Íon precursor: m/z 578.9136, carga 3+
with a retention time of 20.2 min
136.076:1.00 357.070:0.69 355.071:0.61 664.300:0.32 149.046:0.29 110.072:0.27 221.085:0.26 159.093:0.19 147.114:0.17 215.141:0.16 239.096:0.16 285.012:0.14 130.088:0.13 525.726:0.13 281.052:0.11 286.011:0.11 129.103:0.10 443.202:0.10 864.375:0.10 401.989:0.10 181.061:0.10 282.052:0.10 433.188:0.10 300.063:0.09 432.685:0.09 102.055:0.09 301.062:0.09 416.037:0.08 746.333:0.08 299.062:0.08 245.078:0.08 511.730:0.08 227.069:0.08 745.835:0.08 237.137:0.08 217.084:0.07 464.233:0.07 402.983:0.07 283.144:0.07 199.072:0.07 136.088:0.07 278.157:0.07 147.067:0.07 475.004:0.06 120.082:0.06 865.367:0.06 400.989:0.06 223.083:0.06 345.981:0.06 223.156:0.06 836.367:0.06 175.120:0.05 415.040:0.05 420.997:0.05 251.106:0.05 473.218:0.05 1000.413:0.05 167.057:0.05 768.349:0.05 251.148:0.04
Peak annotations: a1 = 102.055, immonium H = 110.072, y1-H2O = 129.103, y1-NH3 = 130.088, immonium Y = 136.076, y1 = 147.114, immonium W = 159.093, a2 = 217.084, b2-H2O = 227.069, b2 = 245.078, y2 = 278.157, y10^3 = 443.202, y3 = 464.233, y10^2 = 664.300, y11^2 = 745.835, y11^2 iso1 = 746.333
Possible identities: {"EDYPNRDDEHWMK": "90%"}
PTMs: none
Calculated mass: 1733.7104 Da
Share of listed intensity explained: 37%
Bond coverage: 5 of 12
Protein match: Succinate dehydrogenase [ubiquinone] flavoprotein subunit, mitochondrial (SDH1, Q00711)
Protein positions: 588-600
Measured neutral mass: 1733.719 Da
Stretches of unproven order: E1-D2, P4-H10

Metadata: The sample comes from Saccharomyces cerevisiae. The sample: material: mitochondria; genotype: wild type; method: Orbitrap Exploris 480, DDA positive mode. Protein digestion was performed with trypsin. For these spectra the fragmentation method was HCD.